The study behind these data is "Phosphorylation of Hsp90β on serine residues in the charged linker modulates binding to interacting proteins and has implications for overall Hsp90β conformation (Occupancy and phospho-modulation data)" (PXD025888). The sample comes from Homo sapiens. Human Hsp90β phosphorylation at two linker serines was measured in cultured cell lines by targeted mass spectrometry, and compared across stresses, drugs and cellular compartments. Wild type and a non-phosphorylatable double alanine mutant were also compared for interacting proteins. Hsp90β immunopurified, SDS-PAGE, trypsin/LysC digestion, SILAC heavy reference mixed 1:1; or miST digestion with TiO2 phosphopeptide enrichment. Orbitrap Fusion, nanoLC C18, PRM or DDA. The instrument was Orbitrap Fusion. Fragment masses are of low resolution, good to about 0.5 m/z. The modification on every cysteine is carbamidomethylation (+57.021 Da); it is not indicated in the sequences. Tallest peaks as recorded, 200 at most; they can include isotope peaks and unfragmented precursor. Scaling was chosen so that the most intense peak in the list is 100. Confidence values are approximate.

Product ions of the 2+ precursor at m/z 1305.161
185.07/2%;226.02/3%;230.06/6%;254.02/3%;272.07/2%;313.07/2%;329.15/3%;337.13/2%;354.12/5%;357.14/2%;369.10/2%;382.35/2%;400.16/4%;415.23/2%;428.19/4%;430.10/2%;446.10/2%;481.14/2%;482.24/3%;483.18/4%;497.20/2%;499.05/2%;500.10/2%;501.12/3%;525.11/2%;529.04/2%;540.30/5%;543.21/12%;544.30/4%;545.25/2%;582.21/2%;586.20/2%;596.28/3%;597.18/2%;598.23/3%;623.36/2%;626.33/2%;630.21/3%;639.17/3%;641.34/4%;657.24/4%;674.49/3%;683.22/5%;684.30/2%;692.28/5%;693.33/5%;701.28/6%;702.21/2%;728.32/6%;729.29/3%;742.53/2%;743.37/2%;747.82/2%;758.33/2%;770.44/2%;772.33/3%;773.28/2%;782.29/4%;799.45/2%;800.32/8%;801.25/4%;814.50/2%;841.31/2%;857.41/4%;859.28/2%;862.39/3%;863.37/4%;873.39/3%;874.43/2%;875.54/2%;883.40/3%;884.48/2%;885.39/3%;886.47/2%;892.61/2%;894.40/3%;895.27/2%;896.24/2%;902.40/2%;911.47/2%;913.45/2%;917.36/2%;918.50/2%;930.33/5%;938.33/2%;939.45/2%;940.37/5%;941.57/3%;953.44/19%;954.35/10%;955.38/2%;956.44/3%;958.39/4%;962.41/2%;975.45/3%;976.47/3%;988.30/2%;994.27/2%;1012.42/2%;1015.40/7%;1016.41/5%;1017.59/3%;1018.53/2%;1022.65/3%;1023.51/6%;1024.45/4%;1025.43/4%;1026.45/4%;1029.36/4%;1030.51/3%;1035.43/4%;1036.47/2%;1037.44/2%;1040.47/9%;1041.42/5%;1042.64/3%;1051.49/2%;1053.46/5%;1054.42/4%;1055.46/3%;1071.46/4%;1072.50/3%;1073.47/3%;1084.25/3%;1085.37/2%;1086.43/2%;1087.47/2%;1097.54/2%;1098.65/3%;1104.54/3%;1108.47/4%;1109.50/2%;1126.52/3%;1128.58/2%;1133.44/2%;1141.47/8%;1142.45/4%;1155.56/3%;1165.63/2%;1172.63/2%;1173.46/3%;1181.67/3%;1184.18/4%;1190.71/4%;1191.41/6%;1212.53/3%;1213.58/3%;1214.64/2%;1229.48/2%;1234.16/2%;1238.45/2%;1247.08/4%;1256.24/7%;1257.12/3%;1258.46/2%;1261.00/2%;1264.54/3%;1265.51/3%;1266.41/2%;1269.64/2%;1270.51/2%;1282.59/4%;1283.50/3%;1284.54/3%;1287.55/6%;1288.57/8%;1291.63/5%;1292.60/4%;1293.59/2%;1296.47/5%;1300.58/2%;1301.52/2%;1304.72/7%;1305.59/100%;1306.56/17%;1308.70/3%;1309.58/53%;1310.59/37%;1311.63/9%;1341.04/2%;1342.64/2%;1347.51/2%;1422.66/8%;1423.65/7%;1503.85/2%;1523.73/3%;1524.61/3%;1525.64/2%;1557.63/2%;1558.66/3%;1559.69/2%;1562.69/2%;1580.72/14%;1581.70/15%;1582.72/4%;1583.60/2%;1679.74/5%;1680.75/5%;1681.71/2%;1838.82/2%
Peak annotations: 226.02 -> y2 +AK[+8.0142] | 354.12 -> y3 +Q | 540.30 -> y5 +SV | 641.34 -> y6 +T | 728.32 -> y7 +S | 953.44 -> y9 +PQ | 1040.47 -> y10 +S | 1141.47 -> y11 +T | 1212.53 -> y12 +A | 1309.58 -> y13 +P | 1422.66 -> y14 +L | 1523.73 -> y15 +T | 1580.72 -> y16 +G | 1679.74 -> y17 +V | 230.06 -> b2 +TQ | 501.12 -> b5 +PSS | 657.24 -> b7 +GV | 772.33 -> b8 +D | 859.28 -> b9 +S | 930.33 -> b10 +A | 1029.36 -> b11 +V | 1086.43 -> b12 +G | 1300.58 -> b14 +TL | 337.13 -> y3-NH3 | 1023.51 -> y10-NH3 | 1291.63 -> y13-H2O | 483.18 -> b5-H2O | 639.17 -> b7-H2O | 841.31 -> b9-H2O | 1012.42 -> b11-NH3 | 1282.59 -> b14-H2O | 902.40 -> a10 | 729.29 -> y7 isotope | 954.35 -> y9 isotope | 1024.45 -> y10-NH3 isotope | 1030.51 -> b11 isotope | 1041.42 -> y10 isotope | 1142.45 -> y11 isotope | 1310.59 -> y13 isotope | 1423.65 -> y14 isotope | 1524.61 -> y15 isotope | 1581.70 -> y16 isotope | 1680.75 -> y17 isotope
Leading candidate: TQPSSGVDSAVGTLPATSPQSTSVQAK[+8.0142] - 0.99
Calculated mass: 2608.3072 Da | Bonds covered: 19 of 26 | Source protein: Treacle protein (TCOF1, Q13428) | Position in protein: 1094-1120 | Species: Homo sapiens | Neutral mass: 2608.307 Da | Stretches of unproven order: T1-Q2, P3-S5, G6-V7, P19-Q20, S23-V24, A26-K27